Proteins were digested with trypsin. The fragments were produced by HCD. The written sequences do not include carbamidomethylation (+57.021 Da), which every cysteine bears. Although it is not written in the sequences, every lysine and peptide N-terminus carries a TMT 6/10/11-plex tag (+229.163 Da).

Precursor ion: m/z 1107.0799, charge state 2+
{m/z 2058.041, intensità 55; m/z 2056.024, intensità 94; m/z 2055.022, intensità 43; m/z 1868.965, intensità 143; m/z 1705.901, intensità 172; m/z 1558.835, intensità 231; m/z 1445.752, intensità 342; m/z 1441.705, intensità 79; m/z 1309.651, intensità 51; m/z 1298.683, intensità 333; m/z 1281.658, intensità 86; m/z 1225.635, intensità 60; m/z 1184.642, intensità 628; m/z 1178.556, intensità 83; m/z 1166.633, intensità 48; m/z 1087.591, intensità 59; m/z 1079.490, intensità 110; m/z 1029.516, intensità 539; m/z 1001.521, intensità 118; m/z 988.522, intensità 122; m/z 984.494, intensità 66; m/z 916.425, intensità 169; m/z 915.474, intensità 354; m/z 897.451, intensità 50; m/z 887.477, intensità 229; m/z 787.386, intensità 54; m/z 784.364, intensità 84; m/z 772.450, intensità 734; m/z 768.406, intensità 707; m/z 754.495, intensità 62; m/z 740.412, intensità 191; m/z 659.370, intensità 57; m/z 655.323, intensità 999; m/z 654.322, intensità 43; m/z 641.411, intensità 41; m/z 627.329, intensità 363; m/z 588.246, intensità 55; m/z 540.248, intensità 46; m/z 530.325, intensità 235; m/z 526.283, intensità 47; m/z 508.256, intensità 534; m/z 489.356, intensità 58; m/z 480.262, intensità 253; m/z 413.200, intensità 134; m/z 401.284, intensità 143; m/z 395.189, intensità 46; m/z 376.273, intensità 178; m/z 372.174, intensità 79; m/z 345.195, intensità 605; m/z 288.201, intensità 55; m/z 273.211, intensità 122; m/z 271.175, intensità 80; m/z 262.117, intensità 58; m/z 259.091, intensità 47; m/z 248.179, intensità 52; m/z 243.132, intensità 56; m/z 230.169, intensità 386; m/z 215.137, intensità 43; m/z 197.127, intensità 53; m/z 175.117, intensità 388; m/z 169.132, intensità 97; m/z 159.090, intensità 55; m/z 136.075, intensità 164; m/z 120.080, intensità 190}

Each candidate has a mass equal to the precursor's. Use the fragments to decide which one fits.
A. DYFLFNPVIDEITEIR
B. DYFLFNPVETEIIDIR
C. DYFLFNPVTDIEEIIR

DYFLFNPVTDIEEIIR, labeled C.

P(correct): 99%
Peak identities: 655.323 b_3 | 772.450 y_6 | 768.406 b_4 | 1184.642 y_10 | 345.195 b_1 | 1029.516 b_6 | 508.256 b_2 | 175.117 y_1 | 230.169 intact tag | 627.329 a_3 | 915.474 b_5 | 1445.752 y_12 | 1298.683 y_11 | 480.262 a_2 | 530.325 y_4 | 1558.835 y_13 | 887.477 y_7 | 740.412 a_4 | 120.080 imm(F) | 1705.901 y_14 | 136.075 imm(Y) | 1868.965 y_15 | 401.284 y_3 | 413.200 internal PVTD | 988.522 y_8 | 1001.521 a_6 | 169.132 internal PV-CO | 1281.658 y_11-NH3 | 271.175 y_2-NH3 | 1441.705 b_10 | 372.174 internal IEE | 1225.635 b_8 | 1087.591 y_9 | 262.117 internal FN | 659.370 y_5 | 243.132 internal IE | 288.201 y_2 | 197.127 internal PV | 1309.651 b_9-NH3 | 1166.633 y_10-H2O | 259.091 internal EE | 526.283 internal PVTDI | 215.137 internal IE-CO